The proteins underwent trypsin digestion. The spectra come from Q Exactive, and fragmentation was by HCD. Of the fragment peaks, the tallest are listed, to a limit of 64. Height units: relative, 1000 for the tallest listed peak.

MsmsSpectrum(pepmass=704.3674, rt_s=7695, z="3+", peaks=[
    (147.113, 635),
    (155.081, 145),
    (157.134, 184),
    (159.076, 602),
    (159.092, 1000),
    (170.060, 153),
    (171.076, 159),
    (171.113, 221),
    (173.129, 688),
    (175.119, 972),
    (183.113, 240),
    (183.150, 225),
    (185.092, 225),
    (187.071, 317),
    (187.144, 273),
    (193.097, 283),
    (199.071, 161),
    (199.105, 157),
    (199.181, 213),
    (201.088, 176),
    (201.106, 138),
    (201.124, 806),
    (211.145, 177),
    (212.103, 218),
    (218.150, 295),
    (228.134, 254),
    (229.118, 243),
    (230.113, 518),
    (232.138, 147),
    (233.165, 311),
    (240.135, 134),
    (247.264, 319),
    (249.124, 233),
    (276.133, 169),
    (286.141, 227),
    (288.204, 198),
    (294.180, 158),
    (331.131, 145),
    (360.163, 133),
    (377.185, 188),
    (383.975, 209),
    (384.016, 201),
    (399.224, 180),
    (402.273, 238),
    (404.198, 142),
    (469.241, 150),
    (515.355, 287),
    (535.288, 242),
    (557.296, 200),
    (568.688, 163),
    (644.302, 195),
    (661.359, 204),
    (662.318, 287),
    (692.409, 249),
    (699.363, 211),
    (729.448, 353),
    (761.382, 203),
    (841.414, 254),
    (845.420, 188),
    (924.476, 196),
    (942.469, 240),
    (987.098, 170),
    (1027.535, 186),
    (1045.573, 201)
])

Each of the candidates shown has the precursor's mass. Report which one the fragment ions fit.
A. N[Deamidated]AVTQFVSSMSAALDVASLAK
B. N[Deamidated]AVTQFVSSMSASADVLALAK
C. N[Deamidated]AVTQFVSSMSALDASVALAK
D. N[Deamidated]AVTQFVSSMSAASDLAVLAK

Answer: B

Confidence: good, 95%
Peak labels: 147.11 -> y1+; 159.08 -> a2+; 187.07 -> b2+; 201.12 -> y2-NH3+; 212.10 -> internal-ASA-H2O; 218.15 -> y2+; 230.11 -> internal-ASA; 286.14 -> b3+; 377.19 -> internal-TQF; 399.22 -> internal-ADVL; 402.27 -> y4+; 515.36 -> y5+; 644.30 -> b6-H2O+; 662.32 -> b6+; 729.45 -> y7+; 761.38 -> b7+; 1045.57 -> y11+